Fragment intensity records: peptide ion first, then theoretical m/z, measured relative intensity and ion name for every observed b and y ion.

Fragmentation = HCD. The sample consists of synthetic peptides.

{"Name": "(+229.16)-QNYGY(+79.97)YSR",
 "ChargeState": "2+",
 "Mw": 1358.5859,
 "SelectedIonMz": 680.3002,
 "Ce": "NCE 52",
 "masses": [175.119,262.151,358.229,425.214,472.272,635.335,668.244,692.357,725.265,888.329],
 "heights": [100.0,24.0,77.0,11.0,93.0,26.0,2.0,49.0,5.0,3.0],
 "assignment": ["y1","y2","b1","y3","b2","b3","y4","b4","y5","y6"]}

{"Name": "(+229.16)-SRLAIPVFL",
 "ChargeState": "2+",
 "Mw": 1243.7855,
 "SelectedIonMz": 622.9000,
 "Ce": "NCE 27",
 "masses": [132.102,279.170,329.216,385.758,434.284,473.303,475.292,483.819,557.353,588.376,657.424,770.509,966.630,1113.698],
 "heights": [3.0,50.0,1.0,18.0,16.0,1.0,23.0,67.0,100.0,1.0,2.0,17.0,15.0,1.0],
 "assignment": ["y1","y2","b4++","b5++","b6++","b2","y4","b7++","b8++","y5","b4","b5","b7","b8"]}

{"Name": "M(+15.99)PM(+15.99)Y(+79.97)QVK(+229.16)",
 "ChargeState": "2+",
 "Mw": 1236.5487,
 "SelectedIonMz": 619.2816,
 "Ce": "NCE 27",
 "masses": [245.095,376.276,392.131,475.344,497.238,545.764,603.403,763.219,846.432,862.287,993.468],
 "heights": [14.0,100.0,9.0,32.0,68.0,53.0,26.0,7.0,23.0,8.0,9.0],
 "assignment": ["b2","y1","b3","y2","y5++","y6++","y3","b5","y4","b6","y5"]}

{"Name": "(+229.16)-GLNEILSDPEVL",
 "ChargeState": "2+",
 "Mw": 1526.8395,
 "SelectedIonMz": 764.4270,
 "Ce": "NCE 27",
 "masses": [132.102,231.170,457.266,514.319,572.293,643.361,659.325,756.445,772.409,869.529,956.561,1071.588,1297.684],
 "heights": [1.0,15.0,34.0,2.0,3.0,10.0,2.0,35.0,2.0,43.0,20.0,100.0,28.0],
 "assignment": ["y1","y2","y4","b3","y5","b4","y6","b5","y7","b6","b7","b8","b10"]}

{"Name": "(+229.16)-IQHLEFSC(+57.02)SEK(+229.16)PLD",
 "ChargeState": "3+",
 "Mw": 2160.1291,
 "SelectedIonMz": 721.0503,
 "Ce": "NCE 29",
 "masses": [247.129,304.690,343.254,344.182,361.232,425.753,471.313,499.287,539.276,542.803,582.792,608.372,622.818,656.326,666.334,701.440,730.856,830.482,850.498,909.485,917.514,997.567,1077.545,1084.599,1164.577,1311.645,1440.688,1460.704],
 "heights": [4.0,40.0,5.0,48.0,28.0,100.0,18.0,36.0,2.0,22.0,1.0,40.0,7.0,1.0,5.0,20.0,8.0,9.0,11.0,52.0,20.0,4.0,11.0,3.0,14.0,10.0,4.0,1.0],
 "assignment": ["y2","b3++","b1","y3","b4++","b5++","b2","b6++","y7++","b7++","y8++","b3","b8++","y9++","b9++","y4","b10++","y5","b5","b11++","y6","b6","y7","b7","y8","y9","y10","b10"]}

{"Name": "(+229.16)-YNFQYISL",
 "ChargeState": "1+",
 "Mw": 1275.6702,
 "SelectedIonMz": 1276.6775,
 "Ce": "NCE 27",
 "masses": [393.234,507.276,654.345,782.403,945.467,1058.551,1145.583],
 "heights": [15.0,20.0,26.0,70.0,100.0,99.0,33.0],
 "assignment": ["b1","b2","b3","b4","b5","b6","b7"]}